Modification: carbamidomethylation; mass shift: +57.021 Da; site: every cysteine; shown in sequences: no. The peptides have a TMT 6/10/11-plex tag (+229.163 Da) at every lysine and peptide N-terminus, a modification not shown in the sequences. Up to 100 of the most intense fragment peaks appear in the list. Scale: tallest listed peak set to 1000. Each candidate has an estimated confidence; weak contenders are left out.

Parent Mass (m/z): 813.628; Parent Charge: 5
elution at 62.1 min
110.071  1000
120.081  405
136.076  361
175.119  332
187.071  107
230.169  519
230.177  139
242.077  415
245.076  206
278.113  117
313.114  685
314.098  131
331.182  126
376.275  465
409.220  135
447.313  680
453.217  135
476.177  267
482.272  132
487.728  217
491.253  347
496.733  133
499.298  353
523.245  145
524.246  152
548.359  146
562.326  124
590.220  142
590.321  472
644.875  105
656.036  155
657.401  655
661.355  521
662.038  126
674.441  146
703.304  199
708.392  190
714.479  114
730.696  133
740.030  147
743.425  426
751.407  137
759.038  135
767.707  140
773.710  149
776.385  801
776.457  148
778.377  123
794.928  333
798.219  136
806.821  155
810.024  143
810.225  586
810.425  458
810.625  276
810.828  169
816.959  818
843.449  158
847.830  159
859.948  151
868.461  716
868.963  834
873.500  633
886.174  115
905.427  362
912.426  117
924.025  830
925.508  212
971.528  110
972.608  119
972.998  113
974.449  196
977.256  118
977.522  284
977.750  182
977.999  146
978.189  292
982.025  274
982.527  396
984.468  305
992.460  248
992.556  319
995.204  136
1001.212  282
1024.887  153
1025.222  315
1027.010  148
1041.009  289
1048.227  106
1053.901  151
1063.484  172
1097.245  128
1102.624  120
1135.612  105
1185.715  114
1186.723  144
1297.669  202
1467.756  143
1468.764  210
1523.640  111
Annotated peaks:
ion	m/z
y(1) +R	175.12
y(4) +PNL	499.30
y(7) +CAI	843.45
y(9)^2 +KL	657.40
y(11)^2 +GD	743.43
y(12)^2 +F	816.96
y(13)^2 +L	873.50
y(14)^2 +T	924.03
y(15)^2 +H	992.56
y(15)^3	662.04
y(18)^3 +KSL	847.83
y(19)^3 +D	886.17
y(21)^3 +NC	977.52
y(22)^3 +A	1001.21
y(23)^3 +A	1024.89
y(24)^3 +S	1053.90
b(2) +TC	491.25
b(3) +V	590.32
b(4) +A	661.36
b(5) +D	776.39
b(6) +E	905.43
b(7) +S	992.46
b(8) +A	1063.48
b(12)	1523.64
b(14)^2 +KS	984.47
b(15)^2 +L	1041.01
b(16)^3 +H	740.03
b(17)^3 +T	773.71
y(4)-17	482.27
b(7)-18	974.45
a(3)	562.33
precursor-18^5	810.02
precursor-17^5	810.23
int. AD	187.07
int. DE	245.08
H immonium	110.07
F immonium	120.08
intact tag	230.17
precursor-17^5 iso1	810.43
precursor-17^5 iso2	810.63
precursor-17^5 iso3	810.83
y(23)^3 iso1	1025.22
Potential peptides:
1. TCVADESAANCDKSLHTLFGDKLCAIPNLR	99%
Elemental formula: C165[13C]12H290N45[15N]3O54S3
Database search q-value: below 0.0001
Protein: Albumin (Alb, P07724)
Location: 76-105
Taxon: Mus musculus
Residues whose order the peaks leave open: T1-C2, N10-C11, K13-S14, G20-D21, K22-L23, C24-I26, P27-L29

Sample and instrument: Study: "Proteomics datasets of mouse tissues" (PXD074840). Taxon: Mus musculus. Sample conditions: strain: C57BL/6N; sex: male and female mixed in TMT set. enzyme=trypsin. Spectra were recorded on Orbitrap Exploris 240 using HCD fragmentation.